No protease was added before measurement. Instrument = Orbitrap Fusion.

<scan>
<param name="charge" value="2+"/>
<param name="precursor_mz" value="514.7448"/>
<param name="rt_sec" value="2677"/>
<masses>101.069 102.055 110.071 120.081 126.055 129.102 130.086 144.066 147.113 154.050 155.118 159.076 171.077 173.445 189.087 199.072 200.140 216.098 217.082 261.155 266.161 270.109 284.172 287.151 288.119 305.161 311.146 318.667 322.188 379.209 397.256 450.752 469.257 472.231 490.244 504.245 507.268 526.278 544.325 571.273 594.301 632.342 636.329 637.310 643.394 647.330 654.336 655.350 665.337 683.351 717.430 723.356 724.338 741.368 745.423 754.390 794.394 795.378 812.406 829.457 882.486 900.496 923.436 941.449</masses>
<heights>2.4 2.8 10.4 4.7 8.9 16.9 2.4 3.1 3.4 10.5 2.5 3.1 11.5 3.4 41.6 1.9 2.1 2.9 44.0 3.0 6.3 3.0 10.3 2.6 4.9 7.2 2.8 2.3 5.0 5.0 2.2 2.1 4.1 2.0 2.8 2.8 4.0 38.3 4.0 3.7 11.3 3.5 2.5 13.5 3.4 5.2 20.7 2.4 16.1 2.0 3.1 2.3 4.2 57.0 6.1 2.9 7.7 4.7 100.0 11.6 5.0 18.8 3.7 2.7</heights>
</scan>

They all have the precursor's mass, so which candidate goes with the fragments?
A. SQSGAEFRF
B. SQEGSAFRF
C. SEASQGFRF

Best fit: C
Series b and y, matched ions: 4 for A, 4 for B and 9 for C.

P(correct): 99%
Fragment ions: 322.188 = y(2) | 469.257 = y(3) | 526.278 = y(4) | 654.336 = y(5) | 741.368 = y(6) | 812.406 = y(7) | 941.449 = y(8) | 217.082 = b(2) | 288.119 = b(3) | 305.161 = y(2)-NH3 | 637.310 = y(5)-NH3 | 723.356 = y(6)-H2O | 724.338 = y(6)-NH3 | 794.394 = y(7)-H2O | 795.378 = y(7)-NH3 | 923.436 = y(8)-H2O | 199.072 = b(2)-H2O | 270.109 = b(3)-H2O | 189.087 = a(2) | 159.076 = AS internal | 216.098 = SQ internal | 102.055 = immonium E | 120.081 = immonium F